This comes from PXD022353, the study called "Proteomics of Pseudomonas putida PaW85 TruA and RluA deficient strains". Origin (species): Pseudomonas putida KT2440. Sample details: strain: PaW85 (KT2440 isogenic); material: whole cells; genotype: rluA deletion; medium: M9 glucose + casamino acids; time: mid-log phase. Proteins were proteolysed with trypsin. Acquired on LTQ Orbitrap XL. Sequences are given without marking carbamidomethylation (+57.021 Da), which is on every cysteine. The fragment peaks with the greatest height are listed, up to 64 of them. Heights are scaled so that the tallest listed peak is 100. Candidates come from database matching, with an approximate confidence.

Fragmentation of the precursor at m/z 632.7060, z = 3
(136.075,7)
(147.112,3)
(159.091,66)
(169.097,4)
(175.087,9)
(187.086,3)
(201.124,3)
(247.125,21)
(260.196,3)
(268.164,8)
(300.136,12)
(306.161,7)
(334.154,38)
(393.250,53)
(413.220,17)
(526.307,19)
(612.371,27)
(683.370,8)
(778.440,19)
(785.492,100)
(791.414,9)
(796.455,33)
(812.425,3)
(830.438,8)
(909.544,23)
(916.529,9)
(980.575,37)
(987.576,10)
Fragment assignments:
147.112 → y1
260.196 → y2
785.492 → y7
393.250 → y7++
916.529 → y8
987.576 → y9
612.371 → b5
796.455 → b7
909.544 → b8
980.575 → b9
778.440 → b7-H2O
169.097 → PA internal
201.124 → SI internal
300.136 → AMP internal
413.220 → IAMP internal
526.307 → PAMLL internal
Shortlist:
1. KLEQIPSIAMPAMLLLK, 90%
Mods: none; Formula: C87H154N20O22S2; Monoisotopic mass: 1895.0988 Da; Mass error: -1.4 ppm; Share of listed intensity explained: 67%; Bond coverage: 7 of 16; From protein: Toxin secretion ATP-binding protein (paxB, Q88RG3); Neutral mass: 1895.096 Da; Order taken from the database: K1-I5, P6-S7, P11-L15